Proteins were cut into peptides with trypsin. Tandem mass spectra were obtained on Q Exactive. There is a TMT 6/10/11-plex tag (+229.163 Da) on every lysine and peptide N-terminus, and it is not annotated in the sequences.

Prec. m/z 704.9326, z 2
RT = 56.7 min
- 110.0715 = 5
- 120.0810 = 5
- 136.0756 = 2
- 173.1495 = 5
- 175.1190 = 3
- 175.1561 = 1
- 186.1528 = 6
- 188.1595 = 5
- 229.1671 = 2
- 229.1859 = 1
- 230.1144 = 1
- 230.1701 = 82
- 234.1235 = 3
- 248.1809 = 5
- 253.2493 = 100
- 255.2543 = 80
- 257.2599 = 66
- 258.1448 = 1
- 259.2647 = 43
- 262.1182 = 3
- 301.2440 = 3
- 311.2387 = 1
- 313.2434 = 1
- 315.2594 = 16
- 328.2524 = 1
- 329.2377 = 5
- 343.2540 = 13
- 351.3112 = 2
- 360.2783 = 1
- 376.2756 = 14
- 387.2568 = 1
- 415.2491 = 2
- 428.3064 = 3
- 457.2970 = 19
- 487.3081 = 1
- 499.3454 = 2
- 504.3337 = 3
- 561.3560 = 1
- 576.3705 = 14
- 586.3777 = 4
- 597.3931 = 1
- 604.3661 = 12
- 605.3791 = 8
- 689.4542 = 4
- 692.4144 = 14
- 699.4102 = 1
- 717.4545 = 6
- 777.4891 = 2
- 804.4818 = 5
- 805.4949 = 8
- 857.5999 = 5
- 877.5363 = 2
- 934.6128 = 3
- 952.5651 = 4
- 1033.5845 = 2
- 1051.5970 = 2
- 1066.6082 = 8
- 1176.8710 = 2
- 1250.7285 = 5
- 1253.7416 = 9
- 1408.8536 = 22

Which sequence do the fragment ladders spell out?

Given a precursor m/z of 704.9326 and a charge of 2+, the neutral mass equals 1407.851 Da.

For the y series, read from the C-terminus and start from water plus a proton (19.018):
y1 376.2756: +357.2578 = K(+229.16)
y2 504.3337: +128.0581 = Q
y3 605.3791: +101.0454 = T
y4 692.4144: +87.0353 = S
y5 805.4949: +113.0805 = L/I
y6 952.5651: +147.0702 = F
y7 1066.6082: +114.0431 = N
From the end of the y ladder to the whole peptide (MH+): 342.25 = L/I with the terminal +229.16

Stepping through the b ions from the N-terminus, beginning from a proton (1.007):
b1 343.2540: +342.2467 = L/I with the terminal +229.16
b2 457.2970: +114.0430 = N
b3 604.3661: +147.0691 = F
b4 717.4545: +113.0884 = L/I
b5 804.4818: +87.0273 = S
b7 1033.5845: +229.1027 = a gap that could be Q + T
From the final b ion to the full peptide (MH+, water subtracted): 357.26 = K(+229.16)

We match the spectrum to INFLSTQK, calculated mass 1407.849 Da. Caveat: nothing in these steps tells L from I.

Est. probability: 99%
Peak labels:
ion	m/z
imm F	120.08
intact tag	230.17
a1	315.26
b1	343.25
y1	376.28
b2	457.30
y2-NH3	487.31
y2	504.33
a3	576.37
b3	604.37
y3	605.38
a4	689.45
y4	692.41
b4	717.45
b5	804.48
y5	805.49
y6	952.57
b7	1033.58
y7	1066.61
prec	1408.85